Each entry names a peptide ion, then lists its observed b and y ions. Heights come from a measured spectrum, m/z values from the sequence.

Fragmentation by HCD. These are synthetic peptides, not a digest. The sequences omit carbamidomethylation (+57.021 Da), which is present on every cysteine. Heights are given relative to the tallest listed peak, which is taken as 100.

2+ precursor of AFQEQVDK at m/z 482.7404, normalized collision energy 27
147.113: 8 [y1]
219.113: 38 [b2]
245.137: 1 [y4^2]
262.140: 19 [y2]
347.171: 7 [b3]
361.208: 11 [y3]
373.688: 15 [y6^2]
447.222: 27 [y7^2]
476.214: 3 [b4]
489.267: 13 [y4]
604.273: 2 [b5]
618.309: 48 [y5]
703.341: 1 [b6]
746.368: 100 [y6]
818.368: 1 [b7]
893.436: 6 [y7]

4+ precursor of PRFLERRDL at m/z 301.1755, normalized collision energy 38
127.584: 4 [b2^2]
132.102: 6 [y1]
201.118: 3 [b3^2]
247.129: 2 [y2]
254.161: 100 [b2]
267.157: 2 [b6^3]
280.169: 8 [y4^2]
322.182: 3 [b5^2]
344.690: 56 [y5^2]
368.881: 1 [y8^3]
400.232: 29 [b6^2]
401.230: 21 [b3]
401.233: 21 [y6^2]
403.230: 12 [y3]
474.767: 4 [y7^2]
514.314: 6 [b4]
643.356: 6 [b5]
688.374: 2 [y5]
799.457: 1 [b6]

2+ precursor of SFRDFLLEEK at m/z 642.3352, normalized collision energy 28
147.113: 46 [y1]
235.108: 4 [b2]
276.155: 75 [y2]
383.698: 2 [b6^2]
391.209: 5 [b3]
405.198: 20 [y3]
440.240: 5 [b7^2]
504.761: 7 [b8^2]
506.236: 16 [b4]
518.282: 16 [y4]
525.285: 2 [y8^2]
569.282: 2 [b9^2]
598.819: 2 [y9^2]
631.366: 5 [y5]
653.304: 9 [b5]
766.388: 39 [b6]
778.435: 10 [y6]
879.472: 55 [b7]
893.461: 6 [y7]
1008.515: 100 [b8]
1049.563: 1 [y8]
1137.557: 49 [b9]

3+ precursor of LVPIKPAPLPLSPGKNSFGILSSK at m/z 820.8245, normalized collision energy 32
147.113: 5 [y1]
213.160: 13 [b2]
234.145: 6 [y2]
310.213: 6 [b3]
321.177: 13 [y3]
423.297: 1 [b4]
434.261: 8 [y4]
540.806: 1 [y10^2]
569.317: 1 [y11^2]
604.366: 7 [y6]
617.843: 28 [y12^2]
661.359: 13 [y13^2]
751.435: 3 [y7]
766.428: 27 [y15^2]
838.467: 5 [y8]
871.496: 29 [y17^2]
907.015: 8 [y18^2]
929.618: 3 [b9]
952.510: 9 [y9]
955.541: 100 [y19^2]
1019.588: 23 [y20^2]
1076.130: 3 [y21^2]
1124.657: 25 [y22^2]
1137.626: 5 [y11]
1234.679: 26 [y12]
1321.711: 10 [y13]
1434.795: 1 [y14]
1531.848: 15 [y15]
1741.985: 1 [y17]

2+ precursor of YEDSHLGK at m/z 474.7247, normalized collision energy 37
147.113: 48 [y1]
204.134: 68 [y2]
293.113: 28 [b2]
317.218: 69 [y3]
408.140: 6 [b3]
454.277: 32 [y4]
541.309: 57 [y5]
632.231: 9 [b5]
656.336: 100 [y6]
785.379: 78 [y7]

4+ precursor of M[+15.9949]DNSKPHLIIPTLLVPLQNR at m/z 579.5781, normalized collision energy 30
175.119: 2 [y1]
263.070: 2 [b2]
314.182: 41 [y5^2]
363.716: 4 [y6^2]
417.220: 9 [y3]
526.763: 7 [b9^2]
530.305: 7 [y4]
583.305: 19 [b10^2]
627.357: 100 [y5]
682.356: 18 [b12^2]
726.426: 8 [y6]
738.898: 33 [b13^2]
795.440: 18 [b14^2]
1052.519: 2 [b9]
1165.603: 11 [b10]

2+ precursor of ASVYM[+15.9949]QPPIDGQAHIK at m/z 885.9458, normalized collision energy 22
260.197: 3 [y2]
397.256: 2 [y3]
421.208: 2 [b4]
468.293: 3 [y4]
568.244: 9 [b5]
653.373: 20 [y6]
675.845: 11 [y12^2]
696.302: 40 [b6]
756.351: 3 [b14^2]
757.377: 24 [y13^2]
768.400: 10 [y7]
793.355: 3 [b7]
806.911: 10 [y14^2]
812.893: 12 [b15^2]
978.537: 8 [y9]
1003.492: 7 [b9]
1075.589: 100 [y10]
1118.519: 11 [b10]
1203.648: 8 [y11]
1350.683: 3 [y12]

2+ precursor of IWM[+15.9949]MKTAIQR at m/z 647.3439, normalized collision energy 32
175.119: 53 [y1]
300.171: 47 [b2]
303.178: 16 [y2]
447.206: 21 [b3]
487.299: 25 [y4]
497.762: 71 [y8^2]
588.346: 75 [y5]
590.802: 100 [y9^2]
716.441: 54 [y6]
847.482: 76 [y7]
994.517: 41 [y8]

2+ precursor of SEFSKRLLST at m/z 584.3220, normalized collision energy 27
120.066: 5 [y1]
207.098: 14 [y2]
217.082: 56 [b2]
320.182: 2 [y3]
359.235: 2 [y6^2]
364.150: 10 [b3]
368.193: 2 [b6^2]
402.751: 7 [y7^2]
424.735: 4 [b7^2]
433.266: 1 [y4]
451.182: 4 [b4]
476.285: 100 [y8^2]
481.277: 42 [b8^2]
524.793: 33 [b9^2]
540.806: 12 [y9^2]
579.277: 1 [b5]
589.367: 14 [y5]
717.462: 10 [y6]
735.378: 4 [b6]
804.494: 26 [y7]
848.462: 5 [b7]
951.562: 27 [y8]
961.547: 9 [b8]
1048.579: 1 [b9]
1080.605: 1 [y9]

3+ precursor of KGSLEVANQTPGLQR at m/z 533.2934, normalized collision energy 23
175.119: 1 [y1]
186.124: 1 [b2]
285.672: 29 [y5^2]
303.178: 1 [y2]
307.679: 1 [b6^2]
336.195: 3 [y6^2]
343.198: 3 [b7^2]
386.240: 1 [b4]
400.219: 8 [b8^2]
400.225: 8 [y7^2]
416.262: 1 [y3]
457.246: 1 [y8^2]
464.248: 17 [b9^2]
473.283: 5 [y4]
492.765: 5 [y9^2]
514.772: 26 [b10^2]
515.282: 15 [b5]
570.336: 100 [y5]
614.351: 11 [b6]
671.383: 12 [y6]
685.388: 11 [b7]
799.431: 10 [b8]
799.442: 10 [y7]
913.485: 1 [y8]
927.489: 11 [b9]
984.522: 1 [y9]
1028.537: 8 [b10]

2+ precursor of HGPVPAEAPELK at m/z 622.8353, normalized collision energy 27
147.113: 21 [y1]
195.088: 100 [b2]
260.197: 44 [y2]
280.153: 1 [b6^2]
292.140: 1 [b3]
344.674: 1 [b7^2]
380.193: 4 [b8^2]
389.239: 2 [y3]
391.209: 53 [b4]
427.735: 24 [y8^2]
428.719: 3 [b9^2]
477.269: 1 [y9^2]
486.292: 31 [y4]
488.262: 1 [b5]
493.241: 2 [b10^2]
525.795: 2 [y10^2]
549.783: 1 [b11^2]
554.306: 12 [y11^2]
557.329: 22 [y5]
559.299: 3 [b6]
686.372: 4 [y6]
688.341: 18 [b7]
757.409: 3 [y7]
759.378: 26 [b8]
854.462: 68 [y8]
856.431: 1 [b9]
953.530: 3 [y9]
985.474: 36 [b10]
1050.583: 53 [y10]
1098.558: 14 [b11]
1107.604: 34 [y11]

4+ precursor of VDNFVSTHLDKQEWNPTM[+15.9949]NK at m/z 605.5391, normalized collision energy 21
147.113: 1 [y1]
215.103: 7 [b2]
303.649: 1 [y5^2]
329.146: 2 [b3]
450.714: 1 [b8^2]
476.214: 1 [b4]
575.282: 1 [b5]
606.292: 100 [y5]
615.625: 3 [y15^3]
648.648: 7 [y16^3]
697.670: 7 [y17^3]
703.822: 1 [y11^2]
720.334: 1 [b18^3]
720.334: 1 [y6]
735.685: 22 [y18^3]
760.364: 1 [y12^2]
774.027: 19 [y19^3]
828.894: 1 [y13^2]
850.407: 1 [b14^2]
906.414: 1 [y7]
907.429: 1 [b15^2]
922.933: 1 [y15^2]
972.468: 1 [y16^2]

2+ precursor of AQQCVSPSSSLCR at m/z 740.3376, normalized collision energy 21
175.119: 5 [y1]
200.103: 21 [b2]
328.162: 21 [b3]
335.150: 7 [y2]
403.695: 1 [y7^2]
447.211: 1 [y8^2]
448.234: 3 [y3]
488.192: 17 [b4]
535.266: 6 [y4]
576.760: 1 [y10^2]
587.261: 34 [b5]
622.298: 5 [y5]
640.790: 64 [y11^2]
674.293: 28 [b6]
704.819: 6 [y12^2]
709.330: 3 [y6]
771.345: 1 [b7]
806.383: 72 [y7]
858.377: 2 [b8]
893.415: 100 [y8]
945.409: 2 [b9]
992.483: 23 [y9]
1032.442: 1 [b10]
1145.526: 2 [b11]
1152.514: 28 [y10]
1280.572: 17 [y11]
1305.556: 2 [b12]